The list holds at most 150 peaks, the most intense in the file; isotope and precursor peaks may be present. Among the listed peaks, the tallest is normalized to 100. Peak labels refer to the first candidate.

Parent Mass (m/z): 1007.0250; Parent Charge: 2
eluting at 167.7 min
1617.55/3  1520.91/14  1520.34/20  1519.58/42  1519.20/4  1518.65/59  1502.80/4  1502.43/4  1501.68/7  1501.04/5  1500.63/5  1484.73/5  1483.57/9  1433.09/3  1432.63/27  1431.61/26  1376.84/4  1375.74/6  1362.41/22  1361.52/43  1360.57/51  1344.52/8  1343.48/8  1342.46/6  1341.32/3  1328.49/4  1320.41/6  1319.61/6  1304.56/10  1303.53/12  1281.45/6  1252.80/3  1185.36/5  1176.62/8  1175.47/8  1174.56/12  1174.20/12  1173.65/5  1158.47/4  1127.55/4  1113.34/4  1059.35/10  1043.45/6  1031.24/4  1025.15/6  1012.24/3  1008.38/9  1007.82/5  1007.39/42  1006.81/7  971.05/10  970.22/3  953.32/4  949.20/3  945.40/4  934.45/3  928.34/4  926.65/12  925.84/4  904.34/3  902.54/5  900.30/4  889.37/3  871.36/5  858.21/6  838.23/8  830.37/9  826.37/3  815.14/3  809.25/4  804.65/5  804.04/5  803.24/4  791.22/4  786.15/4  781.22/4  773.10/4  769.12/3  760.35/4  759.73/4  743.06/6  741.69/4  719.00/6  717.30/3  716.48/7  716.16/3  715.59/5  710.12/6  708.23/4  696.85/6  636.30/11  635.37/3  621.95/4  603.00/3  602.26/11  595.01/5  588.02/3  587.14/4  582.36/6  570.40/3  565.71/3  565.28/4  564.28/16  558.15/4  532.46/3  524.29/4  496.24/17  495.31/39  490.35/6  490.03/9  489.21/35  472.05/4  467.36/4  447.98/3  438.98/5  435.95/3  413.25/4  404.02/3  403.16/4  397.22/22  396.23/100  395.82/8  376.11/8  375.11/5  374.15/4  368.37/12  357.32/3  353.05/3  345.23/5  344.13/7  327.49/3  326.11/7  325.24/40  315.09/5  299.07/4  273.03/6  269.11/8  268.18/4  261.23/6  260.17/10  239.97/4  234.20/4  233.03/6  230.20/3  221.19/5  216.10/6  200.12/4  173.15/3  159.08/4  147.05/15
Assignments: 147.05 = y1 | 260.17 = y2 | 268.18 = b1 | 325.24 = b2 | 368.37 = a3 | 374.15 = y3 | 396.23 = b3 | 397.22 = b3+i | 467.36 = a4 | 489.21 = y4 | 490.03 = y4+i | 495.31 = b4 | 496.24 = b4+i | 564.28 = b5-H2O | 565.28 = b5-H2O+i | 582.36 = b5 | 602.26 = y5 | 635.37 = b6-H2O | 636.30 = b6-NH3 | 830.37 = y7 | 945.40 = y8 | 1059.35 = y9 | 1174.56 = y10 | 1175.47 = y10+i | 1303.53 = y11 | 1304.56 = y11+i | 1360.57 = y12 | 1361.52 = y12+i | 1431.61 = y13 | 1432.63 = y13+i | 1500.63 = y14-H2O | 1518.65 = y14
ID: (myr)-GGAVSAGEDNDDLIDNLK
Match probability: 90%
Molecular formula: C87H145N21O33
Precursor mass error: +2.0 ppm
Explained intensity: 48%
Protein match: Protein-L-isoaspartate O-methyltransferase domain-containing protein 1 (Pcmtd1, P59913)
Protein's organism: Mus musculus
Order not fixed by the main ion series: D12-L13

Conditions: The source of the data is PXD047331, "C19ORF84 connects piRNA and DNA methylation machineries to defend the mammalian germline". organism=Mus musculus. The peptides result from digestion with trypsin. Which instrument and fragmentation? Orbitrap Fusion Lumos and HCD. Fragments were measured at unit resolution, so match them within 0.5 m/z.